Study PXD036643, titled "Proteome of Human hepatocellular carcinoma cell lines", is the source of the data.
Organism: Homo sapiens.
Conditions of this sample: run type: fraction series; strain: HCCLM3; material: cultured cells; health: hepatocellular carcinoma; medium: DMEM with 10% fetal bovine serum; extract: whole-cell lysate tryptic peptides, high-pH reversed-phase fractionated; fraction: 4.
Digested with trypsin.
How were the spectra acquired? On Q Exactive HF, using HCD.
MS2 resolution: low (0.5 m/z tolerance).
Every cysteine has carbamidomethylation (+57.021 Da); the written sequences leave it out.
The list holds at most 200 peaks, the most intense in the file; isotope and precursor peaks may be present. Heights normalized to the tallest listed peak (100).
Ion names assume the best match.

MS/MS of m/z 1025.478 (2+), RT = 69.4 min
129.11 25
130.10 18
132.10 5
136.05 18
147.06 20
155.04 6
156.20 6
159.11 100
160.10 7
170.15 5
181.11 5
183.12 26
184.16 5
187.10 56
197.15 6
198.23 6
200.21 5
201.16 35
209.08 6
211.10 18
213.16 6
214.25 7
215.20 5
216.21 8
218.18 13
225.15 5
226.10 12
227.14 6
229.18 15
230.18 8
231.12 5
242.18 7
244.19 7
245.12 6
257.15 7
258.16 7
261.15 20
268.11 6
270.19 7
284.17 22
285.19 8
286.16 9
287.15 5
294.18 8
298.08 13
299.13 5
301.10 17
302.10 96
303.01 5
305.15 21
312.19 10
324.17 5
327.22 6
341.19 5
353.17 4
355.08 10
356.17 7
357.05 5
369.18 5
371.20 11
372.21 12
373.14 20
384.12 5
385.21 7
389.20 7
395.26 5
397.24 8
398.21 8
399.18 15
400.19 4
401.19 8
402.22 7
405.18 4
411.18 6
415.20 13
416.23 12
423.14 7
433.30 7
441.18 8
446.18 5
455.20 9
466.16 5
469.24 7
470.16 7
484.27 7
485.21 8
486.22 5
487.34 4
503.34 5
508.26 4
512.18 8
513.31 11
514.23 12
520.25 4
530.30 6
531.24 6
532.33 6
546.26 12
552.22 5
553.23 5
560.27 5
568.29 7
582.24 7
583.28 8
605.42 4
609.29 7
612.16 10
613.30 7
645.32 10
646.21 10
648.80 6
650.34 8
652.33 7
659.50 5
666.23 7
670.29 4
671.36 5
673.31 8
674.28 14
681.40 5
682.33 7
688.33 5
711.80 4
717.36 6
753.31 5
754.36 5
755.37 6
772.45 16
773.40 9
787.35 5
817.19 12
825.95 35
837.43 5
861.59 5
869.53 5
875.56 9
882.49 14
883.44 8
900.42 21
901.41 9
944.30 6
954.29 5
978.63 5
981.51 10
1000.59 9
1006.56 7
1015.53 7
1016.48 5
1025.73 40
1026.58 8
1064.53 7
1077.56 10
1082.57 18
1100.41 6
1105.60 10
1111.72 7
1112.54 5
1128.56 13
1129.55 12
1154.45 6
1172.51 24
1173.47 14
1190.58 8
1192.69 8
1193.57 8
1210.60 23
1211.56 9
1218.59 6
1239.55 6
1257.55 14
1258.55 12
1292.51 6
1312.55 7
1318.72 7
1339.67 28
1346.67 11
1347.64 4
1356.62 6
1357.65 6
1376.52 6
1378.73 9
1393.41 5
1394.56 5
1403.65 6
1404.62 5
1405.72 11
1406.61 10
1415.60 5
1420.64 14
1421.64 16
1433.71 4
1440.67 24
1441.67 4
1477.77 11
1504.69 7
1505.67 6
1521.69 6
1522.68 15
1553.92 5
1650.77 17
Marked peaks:
- y1-H2O, 129.11
- Y immonium, 136.05
- y1, 147.06
- W immonium, 159.11
- a2, 201.16
- b2-H2O, 211.10
- b2, 229.18
- y2, 261.15
- y3-H2O, 371.20
- y3-NH3, 372.21
- y3, 389.20
- b3-H2O, 397.24
- b3, 415.20
- b4-NH3, 512.18
- y4, 552.22
- b5-H2O, 612.16
- y5, 666.23
- y8, 1015.53
- y9, 1128.56
- b9-H2O, 1154.45
- b9, 1172.51
- b9+i, 1173.47
- y10-H2O, 1239.55
- y10, 1257.55
- y10+i, 1258.55
- y11-NH3, 1403.65
- y11-NH3+i, 1404.62
- y11, 1420.64
- y12-NH3, 1504.69
- y12-NH3+i, 1505.67
- y12, 1521.69
Leading candidate: EVWNTYELDLVNYQNK plus a sodium ion in place of a proton (+21.982 Da), site not determined [90%]
Species: Homo sapiens